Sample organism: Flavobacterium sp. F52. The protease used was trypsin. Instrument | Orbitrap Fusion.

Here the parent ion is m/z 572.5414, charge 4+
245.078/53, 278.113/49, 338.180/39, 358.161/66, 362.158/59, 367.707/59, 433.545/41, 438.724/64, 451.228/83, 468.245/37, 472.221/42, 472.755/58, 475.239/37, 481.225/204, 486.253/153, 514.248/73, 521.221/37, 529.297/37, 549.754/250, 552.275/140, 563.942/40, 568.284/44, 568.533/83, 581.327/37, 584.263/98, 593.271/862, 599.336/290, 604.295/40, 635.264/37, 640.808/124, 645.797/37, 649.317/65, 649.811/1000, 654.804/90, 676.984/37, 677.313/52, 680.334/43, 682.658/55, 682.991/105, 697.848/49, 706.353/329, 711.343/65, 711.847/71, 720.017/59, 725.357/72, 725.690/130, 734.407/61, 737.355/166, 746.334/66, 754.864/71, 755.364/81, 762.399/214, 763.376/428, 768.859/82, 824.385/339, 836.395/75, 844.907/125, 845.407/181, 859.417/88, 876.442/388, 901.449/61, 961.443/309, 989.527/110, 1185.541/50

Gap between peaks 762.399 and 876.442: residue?
For a gap of 114.043, the match is asparagine (N), with residue mass 114.043.

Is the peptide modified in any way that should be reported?
None.

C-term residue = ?
R, that is, arginine.

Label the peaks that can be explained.
451.228 → y3
552.275 → y4
680.334 → y5
737.355 → y6
824.385 → y7
961.443 → y8
481.225 → y8++
549.754 → y9++
1185.541 → y10
593.271 → y10++
649.811 → y11++
433.545 → y11+++
706.353 → y12++
763.376 → y13++
844.907 → y14++
901.449 → y15++
682.658 → y17+++
725.357 → y18+++
486.253 → b4
599.336 → b5
762.399 → b6
876.442 → b7
438.724 → b7++
989.527 → b8
472.221 → y8-H2O++
584.263 → y10-H2O++
640.808 → y11-H2O++
754.864 → y13-NH3++
836.395 → y14-NH3++
468.245 → b4-H2O
581.327 → b5-H2O
859.417 → b7-NH3
734.407 → a6
568.284 → parent-NH3++++
278.113 → internal YN
338.180 → internal ISH
358.161 → internal DEL
362.158 → internal SHH
475.239 → internal ISHH
521.221 → internal DELY
568.533 → parent-NH3++++ isotope
682.991 → y17+++ isotope
725.690 → y18+++ isotope
755.364 → y13-NH3++ isotope
845.407 → y14++ isotope

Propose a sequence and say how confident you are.
- LKDELYNIISHHSGQTFER | confident, 99%

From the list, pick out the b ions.
b4, b5, b6, b7 and b8.

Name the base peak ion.
m/z 649.811 = y11++; the last 11 residues (ISHHSGQTFER), charge 2+.

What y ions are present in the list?
y3, y4, y5, y6, y7, y8, y9, y10, y11, y12, y13, y14, y15, y17 and y18.

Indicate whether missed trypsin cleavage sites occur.
The count is 1, after K2.